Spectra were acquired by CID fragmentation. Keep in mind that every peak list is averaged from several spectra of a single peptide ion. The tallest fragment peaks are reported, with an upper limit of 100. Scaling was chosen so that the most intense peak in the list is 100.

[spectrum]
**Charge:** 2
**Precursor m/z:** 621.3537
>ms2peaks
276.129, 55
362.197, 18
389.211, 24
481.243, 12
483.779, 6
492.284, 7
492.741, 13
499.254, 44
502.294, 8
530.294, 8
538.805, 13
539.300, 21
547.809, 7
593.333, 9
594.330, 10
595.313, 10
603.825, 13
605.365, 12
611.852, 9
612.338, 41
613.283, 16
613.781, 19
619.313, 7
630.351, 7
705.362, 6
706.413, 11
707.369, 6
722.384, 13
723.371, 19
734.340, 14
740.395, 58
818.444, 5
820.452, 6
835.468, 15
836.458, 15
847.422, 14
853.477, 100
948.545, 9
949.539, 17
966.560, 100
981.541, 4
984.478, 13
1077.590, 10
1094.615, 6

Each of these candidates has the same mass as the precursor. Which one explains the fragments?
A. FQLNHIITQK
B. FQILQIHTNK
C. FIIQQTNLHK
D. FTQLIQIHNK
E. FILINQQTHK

B fits best. b and y ions that find a matching peak: 7 for A, 14 for B, 7 for C, 3 for D and 3 for E.

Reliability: confident, 99%
Fragment matches: {"966.56": "y8", "853.48": "y7", "740.40": "y6", "276.13": "b2", "499.25": "y4", "612.34": "y5", "389.21": "b3", "723.37": "y6-NH3", "362.20": "y3", "949.54": "y8-NH3", "836.46": "y7-NH3", "835.47": "y7-H2O", "538.81": "y9-H2O 2+", "722.38": "y6-H2O", "481.24": "y4-H2O", "594.33": "y5-H2O", "595.31": "y5-NH3", "948.55": "y8-H2O", "502.29": "b4", "547.81": "y9 2+", "492.28": "int LQIH", "630.35": "b5", "483.78": "y8 2+", "1094.62": "y9", "981.54": "b8"}